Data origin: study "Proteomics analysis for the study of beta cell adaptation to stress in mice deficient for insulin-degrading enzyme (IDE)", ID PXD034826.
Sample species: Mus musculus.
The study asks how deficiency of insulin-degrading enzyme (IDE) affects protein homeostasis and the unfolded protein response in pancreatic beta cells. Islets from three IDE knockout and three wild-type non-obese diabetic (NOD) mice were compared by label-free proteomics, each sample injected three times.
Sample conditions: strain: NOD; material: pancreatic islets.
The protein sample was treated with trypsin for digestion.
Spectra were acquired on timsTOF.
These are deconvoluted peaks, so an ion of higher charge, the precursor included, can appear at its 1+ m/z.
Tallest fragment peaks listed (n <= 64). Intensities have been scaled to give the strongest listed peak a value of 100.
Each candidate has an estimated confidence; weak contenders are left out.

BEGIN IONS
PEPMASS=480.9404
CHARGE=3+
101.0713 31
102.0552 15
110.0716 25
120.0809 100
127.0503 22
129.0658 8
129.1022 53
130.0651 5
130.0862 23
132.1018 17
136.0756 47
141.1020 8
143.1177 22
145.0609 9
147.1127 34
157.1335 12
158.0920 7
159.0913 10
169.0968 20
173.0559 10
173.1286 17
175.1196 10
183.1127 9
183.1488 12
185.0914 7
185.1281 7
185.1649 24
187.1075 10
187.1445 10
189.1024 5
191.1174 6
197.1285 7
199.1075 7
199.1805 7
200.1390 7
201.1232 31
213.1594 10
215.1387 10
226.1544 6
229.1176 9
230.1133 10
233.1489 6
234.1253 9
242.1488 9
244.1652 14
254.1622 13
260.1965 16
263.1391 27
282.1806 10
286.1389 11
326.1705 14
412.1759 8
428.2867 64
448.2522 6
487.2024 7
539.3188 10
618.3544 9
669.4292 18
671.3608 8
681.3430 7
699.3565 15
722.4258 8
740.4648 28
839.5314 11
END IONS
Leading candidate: GDVTTQVALQPALK
Est. probability: 0.99
Competing matches: none
Formula: C63H109N17O21
Monoisotopic mass: 1439.7984 Da
Backbone bonds with an ion: 7 of 13
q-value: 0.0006
Protein match: Superoxide dismutase [Mn], mitochondrial (Sod2, P09671)
Residues: 76-89
Organism: Mus musculus
Precursor neutral mass: 1439.799 Da
Order taken from the database: G1-D2, V3-Q6, L9-Q10, P11-A12
Explained peaks: 428.2867 [y4], 129.1022 [y1-H2O], 147.1127 [y1], 101.0713 [imm Q], 740.4648 [y7], 130.0862 [y1-NH3], 669.4292 [y6], 260.1965 [y2], 839.5314 [y8], 282.1806 [internal-PAL], 173.0559 [b2], 539.3188 [y5-NH3], 145.0609 [a2]